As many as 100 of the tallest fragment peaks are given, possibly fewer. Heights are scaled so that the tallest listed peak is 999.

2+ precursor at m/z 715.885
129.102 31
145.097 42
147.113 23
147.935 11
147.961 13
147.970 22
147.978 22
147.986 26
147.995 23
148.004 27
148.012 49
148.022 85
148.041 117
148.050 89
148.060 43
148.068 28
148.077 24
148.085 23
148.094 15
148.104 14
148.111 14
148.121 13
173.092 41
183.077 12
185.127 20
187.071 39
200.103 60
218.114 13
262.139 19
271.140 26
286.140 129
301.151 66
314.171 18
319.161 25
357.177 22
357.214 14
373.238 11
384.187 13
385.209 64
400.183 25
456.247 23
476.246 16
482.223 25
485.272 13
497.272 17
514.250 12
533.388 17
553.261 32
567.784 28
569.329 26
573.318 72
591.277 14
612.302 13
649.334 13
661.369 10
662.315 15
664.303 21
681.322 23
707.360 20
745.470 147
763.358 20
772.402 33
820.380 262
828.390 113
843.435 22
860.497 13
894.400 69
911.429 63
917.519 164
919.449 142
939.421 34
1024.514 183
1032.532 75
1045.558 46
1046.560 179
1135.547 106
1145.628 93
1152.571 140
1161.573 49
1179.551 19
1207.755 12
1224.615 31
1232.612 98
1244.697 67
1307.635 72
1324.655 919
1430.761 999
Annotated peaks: {"185.127": "y1 +R[Label:13C(6)15N(4)]", "533.388": "y4 +K[Label:13C(6)15N(2)]VL", "745.470": "y6 +PD", "373.238": "y6++", "860.497": "y7 +D", "917.519": "y8 +G", "1046.560": "y9 +E", "1145.628": "y10 +V", "573.318": "y10++", "1244.697": "y11 +V", "187.071": "b2 +GE", "286.140": "b3 +V", "385.209": "b4 +V", "514.250": "b5 +E", "553.261": "b6-H2O", "357.214": "a4", "1430.761": "p"}
Interpretation: GEVVEGDPDK[Label:13C(6)15N(2)]VLR[Label:13C(6)15N(4)]
Match confidence: 0.99
Mods: a heavy SILAC label on K10 and a heavy SILAC label on R13
Monoisotopic mass: 1429.7532 Da
Share of listed intensity explained: 35%
Bond coverage: 8 of 12
Protein: Mitochondrial import inner membrane translocase subunit TIM44 (TIMM44, O43615)
Precursor neutral mass: 1429.755 Da

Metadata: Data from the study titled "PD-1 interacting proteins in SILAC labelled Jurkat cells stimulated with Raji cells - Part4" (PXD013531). The sample was taken from Homo sapiens. Experimental condition: strain: Jurkat T cells with heavy-labelled Raji B cells; material: PD-1-OST affinity-purified complexes from cell lysate; extract: Strep-Tactin affinity purification. Proteins were subjected to digestion with trypsin. Instrument = Orbitrap Fusion Lumos. Note that fragments of known charge are reported as if singly charged.